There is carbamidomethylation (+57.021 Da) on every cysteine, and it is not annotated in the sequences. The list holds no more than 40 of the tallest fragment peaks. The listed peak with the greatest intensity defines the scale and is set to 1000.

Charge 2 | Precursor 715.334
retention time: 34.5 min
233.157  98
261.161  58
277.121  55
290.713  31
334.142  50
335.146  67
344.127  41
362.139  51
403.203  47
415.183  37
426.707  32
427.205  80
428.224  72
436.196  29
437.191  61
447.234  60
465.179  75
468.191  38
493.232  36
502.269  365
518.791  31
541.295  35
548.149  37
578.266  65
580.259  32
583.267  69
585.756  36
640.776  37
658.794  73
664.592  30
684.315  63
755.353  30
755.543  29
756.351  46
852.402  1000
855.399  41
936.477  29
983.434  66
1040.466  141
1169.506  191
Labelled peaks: y2+ at 335.146, y3+ at 436.196, y4+ at 583.267, y5+ at 684.315, y6+ at 755.353, y7+ at 852.402, y7++ at 426.707, y8+ at 983.434, y9+ at 1040.466, y10+ at 1169.506, y11++ at 658.794, b2+ at 261.161, b5+ at 578.266, int(FE) at 277.121, int(FEG) at 334.142, int(FEGM) at 465.179
Call: IFEGMPATFTCR, 99%
Modified residues: only the fixed ones
Formula: C63H96N16O18S2
Intensity explained: 60%
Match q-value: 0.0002

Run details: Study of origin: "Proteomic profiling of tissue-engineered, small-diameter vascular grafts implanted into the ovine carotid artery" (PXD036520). The sample material stems from Ovis aries. Proteomic profiling of biodegradable small-diameter tissue-engineered vascular grafts explanted from the sheep carotid artery after long-term implantation, to find molecular signatures of graft remodelling or failure. Grafts are compared with intact contralateral carotid arteries from the same animals. Digestion protease: trypsin. Mass spectrometer: timsTOF Pro.